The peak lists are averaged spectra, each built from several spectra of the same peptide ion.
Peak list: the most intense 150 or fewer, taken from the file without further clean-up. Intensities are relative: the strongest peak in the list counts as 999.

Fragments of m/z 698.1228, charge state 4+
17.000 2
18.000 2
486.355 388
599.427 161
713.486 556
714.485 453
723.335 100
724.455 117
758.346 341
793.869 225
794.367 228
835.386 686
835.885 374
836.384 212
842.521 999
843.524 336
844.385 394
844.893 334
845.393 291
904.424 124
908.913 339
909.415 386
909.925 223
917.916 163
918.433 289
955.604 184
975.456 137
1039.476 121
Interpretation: FLMHESNVVHSYAATFIENLLIIK
Assignment confidence: good
Theoretical neutral mass: 2788.4622 Da
Cleavages seen: 8 of 23
Order not shown by the fragments: F1-A13, L21-K24
Annotated peaks: 842.521 = y7; 835.386 = b15-H2O^2+; 713.486 = y6; 714.485 = y6 isotope; 844.385 = b15^2+; 486.355 = y4; 909.415 = b16-H2O^2+ isotope; 835.885 = b15-H2O^2+ isotope; 758.346 = b13^2+; 908.913 = b16-H2O^2+; 843.524 = y7 isotope; 844.893 = b15^2+ isotope; 845.393 = b15^2+ 2nd isotope; 918.433 = b16^2+ isotope; 794.367 = b14^2+ isotope; 793.869 = b14^2+; 909.925 = b16-H2O^2+ 2nd isotope; 836.384 = b15-H2O^2+ 2nd isotope; 955.604 = y8; 917.916 = b16^2+; 599.427 = y5; 1039.476 = b9-H2O

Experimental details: This sample is of Zea mays origin. The fragmentation method was CID.